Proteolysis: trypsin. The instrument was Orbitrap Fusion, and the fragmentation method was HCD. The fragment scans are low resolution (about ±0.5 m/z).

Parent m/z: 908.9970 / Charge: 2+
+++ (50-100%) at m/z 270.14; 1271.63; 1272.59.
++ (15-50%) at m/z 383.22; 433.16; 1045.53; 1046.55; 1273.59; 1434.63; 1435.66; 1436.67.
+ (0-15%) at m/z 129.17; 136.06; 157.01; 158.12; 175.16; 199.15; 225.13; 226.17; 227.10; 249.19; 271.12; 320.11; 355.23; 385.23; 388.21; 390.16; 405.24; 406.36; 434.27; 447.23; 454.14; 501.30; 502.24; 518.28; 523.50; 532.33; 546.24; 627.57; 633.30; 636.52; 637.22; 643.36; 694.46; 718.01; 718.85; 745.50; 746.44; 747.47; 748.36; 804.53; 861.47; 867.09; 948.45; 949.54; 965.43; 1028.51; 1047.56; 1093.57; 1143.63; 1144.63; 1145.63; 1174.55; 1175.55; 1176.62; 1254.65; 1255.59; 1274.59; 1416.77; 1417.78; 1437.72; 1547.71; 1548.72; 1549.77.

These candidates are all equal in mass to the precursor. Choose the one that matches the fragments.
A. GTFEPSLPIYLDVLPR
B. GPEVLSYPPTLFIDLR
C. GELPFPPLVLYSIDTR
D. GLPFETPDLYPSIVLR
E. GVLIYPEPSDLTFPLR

Chosen: E (GVLIYPEPSDLTFPLR).

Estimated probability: 99%
Interpreted peaks:
mz,ion
129.17,a2
136.06,Y immonium
157.01,b2
175.16,y1
270.14,b3
355.23,a4
383.22,b4
385.23,y3
518.28,a5
523.50,y9++
532.33,y4
546.24,b5
633.30,y5
636.52,y11++
643.36,b6
718.01,y12++
746.44,y6
747.47,y6 isotope
861.47,y7
1045.53,y9
1046.55,y9 isotope
1174.55,y10
1271.63,y11
1272.59,y11 isotope
1434.63,y12
1435.66,y12 isotope
1547.71,y13
1548.72,y13 isotope